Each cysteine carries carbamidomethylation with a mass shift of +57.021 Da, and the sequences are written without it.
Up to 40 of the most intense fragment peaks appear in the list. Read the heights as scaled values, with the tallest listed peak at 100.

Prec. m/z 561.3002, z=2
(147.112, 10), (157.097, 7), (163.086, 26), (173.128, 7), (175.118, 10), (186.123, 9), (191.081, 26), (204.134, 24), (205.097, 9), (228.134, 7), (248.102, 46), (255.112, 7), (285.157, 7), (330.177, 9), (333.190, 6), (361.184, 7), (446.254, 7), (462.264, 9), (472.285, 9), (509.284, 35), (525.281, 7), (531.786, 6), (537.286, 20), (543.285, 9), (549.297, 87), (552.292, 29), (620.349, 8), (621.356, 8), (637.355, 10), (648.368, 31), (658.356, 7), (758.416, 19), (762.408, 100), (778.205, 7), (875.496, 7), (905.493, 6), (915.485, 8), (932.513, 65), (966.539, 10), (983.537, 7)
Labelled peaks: 175.12: y1 +R | 462.26: y4 +SIS | 549.30: y5 +S | 648.37: y6 +V | 762.41: y7 +N | 875.50: y8 +L | 932.51: y9 +G | 915.49: y9-NH3 | 552.29: p-H2O²⁺ | 228.13: internal LN | 285.16: internal GLN
Matches: {"(ac)-FGLNVSSISR": "near certain"}
Modified residues: acetylation on the N-terminus
Elemental formula: C49H80N14O16
Calculated mass: 1120.5877 Da
Intensity explained: 50%
Cleavages seen: 7 of 9
Source protein: SAP domain-containing ribonucleoprotein (SARNP, P82979)
Protein positions: 157-166
Species: Homo sapiens

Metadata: Organism(s): Homo sapiens. Sample details: strain: NB4; material: cells; medium: RPMI-1640; method: label-free nanoLC-MS/MS, Q Exactive, Top10 HCD. Digest: trypsin. Fragmentation used: HCD.